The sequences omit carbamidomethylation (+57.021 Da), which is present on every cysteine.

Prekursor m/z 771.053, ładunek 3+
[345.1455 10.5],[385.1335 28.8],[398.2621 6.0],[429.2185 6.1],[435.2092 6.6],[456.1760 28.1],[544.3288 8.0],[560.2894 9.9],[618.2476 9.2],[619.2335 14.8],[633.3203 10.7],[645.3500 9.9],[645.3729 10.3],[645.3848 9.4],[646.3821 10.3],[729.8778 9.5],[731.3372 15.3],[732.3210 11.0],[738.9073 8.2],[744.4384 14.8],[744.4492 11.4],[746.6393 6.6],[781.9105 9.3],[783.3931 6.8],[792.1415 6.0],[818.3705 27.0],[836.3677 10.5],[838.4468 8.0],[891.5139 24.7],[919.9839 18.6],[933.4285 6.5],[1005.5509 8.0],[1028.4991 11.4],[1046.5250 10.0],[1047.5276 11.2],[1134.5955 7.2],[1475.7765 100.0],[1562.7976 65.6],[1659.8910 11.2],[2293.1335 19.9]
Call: QSEGAYISPLMENFVTFLHK
Confidence in the match: secure, 99%
Alternative assignments: none
Modified residues: none | Chemical formula: C106H159N25O31S | Calculated monoisotopic mass: 2310.1355 Da | Explained intensity: 80% | Backbone bonds with an ion: 13 of 19 | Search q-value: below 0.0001 | Neutral mass: 2310.137 Da | Order not shown by the fragments: Q1-E3, G4-A5, F17-K20
Fragment matches: b3 (345.15), b4-NH3 (385.13), SPLM internal (429.22), b5-NH3 (456.18), y4 (544.33), b6-H2O (618.25), b6-NH3 (619.23), y10++ (633.32), y5 (645.37), y12-NH3++ (729.88), b7-H2O (731.34), b7-NH3 (732.32), y6 (744.44), y13++ (781.91), b8-H2O (818.37), b8 (836.37), y14++ (838.45), y7 (891.51), y15++ (919.98), b9 (933.43), y8 (1005.55), b10-H2O (1028.50), b10 (1046.53), b10 13C (1047.53), y9 (1134.60), y12 (1475.78), y13 (1562.80)

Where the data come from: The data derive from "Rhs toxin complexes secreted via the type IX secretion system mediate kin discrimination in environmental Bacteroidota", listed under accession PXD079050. Species of origin: Chryseobacterium nematophagum. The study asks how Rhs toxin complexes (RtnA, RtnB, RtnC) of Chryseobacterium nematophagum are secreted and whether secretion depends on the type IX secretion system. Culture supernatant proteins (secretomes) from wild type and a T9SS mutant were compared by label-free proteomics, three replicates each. Sample details: material: culture supernatant (secreted proteins); time: overnight culture; extract: TCA precipitation. Digested with trypsin. Run on timsTOF HT.